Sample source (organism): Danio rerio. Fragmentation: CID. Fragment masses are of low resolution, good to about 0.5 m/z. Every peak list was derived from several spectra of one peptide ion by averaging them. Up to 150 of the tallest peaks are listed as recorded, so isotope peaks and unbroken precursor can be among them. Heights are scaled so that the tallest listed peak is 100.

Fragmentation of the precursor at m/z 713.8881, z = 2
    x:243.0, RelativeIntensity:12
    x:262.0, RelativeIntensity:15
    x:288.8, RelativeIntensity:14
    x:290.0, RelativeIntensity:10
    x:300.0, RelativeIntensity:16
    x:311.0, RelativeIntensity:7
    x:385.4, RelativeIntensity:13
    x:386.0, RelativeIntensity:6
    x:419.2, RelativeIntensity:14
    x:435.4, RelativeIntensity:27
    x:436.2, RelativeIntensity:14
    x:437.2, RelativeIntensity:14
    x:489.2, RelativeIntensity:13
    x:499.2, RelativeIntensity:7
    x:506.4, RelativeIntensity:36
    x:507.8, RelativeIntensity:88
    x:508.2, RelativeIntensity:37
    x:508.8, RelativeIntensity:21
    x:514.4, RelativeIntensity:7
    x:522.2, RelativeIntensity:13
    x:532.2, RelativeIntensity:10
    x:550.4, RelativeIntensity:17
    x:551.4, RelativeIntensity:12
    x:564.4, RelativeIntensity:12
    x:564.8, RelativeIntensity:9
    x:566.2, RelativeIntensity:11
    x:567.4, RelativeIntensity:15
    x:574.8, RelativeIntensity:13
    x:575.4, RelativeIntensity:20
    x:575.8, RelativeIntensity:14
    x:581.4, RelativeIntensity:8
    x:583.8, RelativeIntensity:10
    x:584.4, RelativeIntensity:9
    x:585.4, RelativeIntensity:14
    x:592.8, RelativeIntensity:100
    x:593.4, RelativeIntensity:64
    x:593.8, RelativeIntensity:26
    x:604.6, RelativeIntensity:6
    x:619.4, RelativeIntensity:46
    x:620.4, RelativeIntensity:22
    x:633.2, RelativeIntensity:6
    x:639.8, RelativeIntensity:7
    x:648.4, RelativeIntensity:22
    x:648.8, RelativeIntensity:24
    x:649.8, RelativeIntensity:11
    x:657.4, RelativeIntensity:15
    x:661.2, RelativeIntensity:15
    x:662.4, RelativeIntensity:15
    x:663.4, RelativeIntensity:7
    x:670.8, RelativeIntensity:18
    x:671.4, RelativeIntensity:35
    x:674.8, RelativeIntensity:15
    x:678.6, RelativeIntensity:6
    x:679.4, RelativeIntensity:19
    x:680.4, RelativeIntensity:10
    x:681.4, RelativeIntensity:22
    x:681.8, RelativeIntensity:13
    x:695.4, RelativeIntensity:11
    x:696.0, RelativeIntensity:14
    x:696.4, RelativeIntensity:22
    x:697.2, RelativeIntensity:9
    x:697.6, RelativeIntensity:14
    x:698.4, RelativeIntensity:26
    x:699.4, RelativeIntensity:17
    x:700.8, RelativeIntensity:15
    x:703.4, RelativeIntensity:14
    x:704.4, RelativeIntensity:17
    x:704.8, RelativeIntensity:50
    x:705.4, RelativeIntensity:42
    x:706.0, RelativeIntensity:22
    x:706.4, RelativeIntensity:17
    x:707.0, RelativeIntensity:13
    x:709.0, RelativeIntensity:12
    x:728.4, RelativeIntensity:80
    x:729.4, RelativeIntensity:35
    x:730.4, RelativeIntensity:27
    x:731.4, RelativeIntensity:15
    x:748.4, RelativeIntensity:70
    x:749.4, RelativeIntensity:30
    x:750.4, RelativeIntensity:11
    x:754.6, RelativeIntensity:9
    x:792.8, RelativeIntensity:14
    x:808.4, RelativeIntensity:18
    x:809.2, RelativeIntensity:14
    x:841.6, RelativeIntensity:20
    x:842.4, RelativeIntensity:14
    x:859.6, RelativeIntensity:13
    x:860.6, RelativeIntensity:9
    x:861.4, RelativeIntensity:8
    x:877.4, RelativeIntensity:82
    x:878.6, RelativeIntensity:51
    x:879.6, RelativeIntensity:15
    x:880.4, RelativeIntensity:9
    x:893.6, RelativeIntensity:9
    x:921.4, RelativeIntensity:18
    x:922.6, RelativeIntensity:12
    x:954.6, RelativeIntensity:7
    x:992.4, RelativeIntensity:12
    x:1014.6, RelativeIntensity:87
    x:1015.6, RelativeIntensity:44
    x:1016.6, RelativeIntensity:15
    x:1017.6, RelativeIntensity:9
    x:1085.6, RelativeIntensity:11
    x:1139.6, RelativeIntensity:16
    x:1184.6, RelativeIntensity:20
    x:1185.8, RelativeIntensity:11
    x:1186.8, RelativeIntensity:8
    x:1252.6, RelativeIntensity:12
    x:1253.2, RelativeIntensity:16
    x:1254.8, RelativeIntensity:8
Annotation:
| m/z | ion |
|---|---|
| 592.8 | y10^2 |
| 507.8 | y8^2 |
| 1014.6 | y8 |
| 877.4 | y7 |
| 748.4 | y6 |
| 878.6 | y7 13C |
| 704.8 | precursor-H2O^2 |
| 619.4 | y5 |
| 1015.6 | y8 13C |
| 506.4 | y4 |
| 749.4 | y6 13C |
| 435.4 | y3 |
| 620.4 | y5 13C |
| 1184.6 | y10 |
| 679.4 | b6 |
| 921.4 | b8 |
| 808.4 | b7 |
| 550.4 | b5 |
| 300.0 | b3 |
| 1139.6 | b10 |
| 992.4 | b9 |
| 1252.6 | b11 |
| 243.0 | b2 |
| 922.6 | b8 13C |
| 680.4 | b6 13C |
| 532.2 | b5-H2O |
Ranked matches:
1. IEGLHEEIAFLR 99%
Mods: none
Formula: C65H103N17O19
Theoretical neutral mass: 1425.7616 Da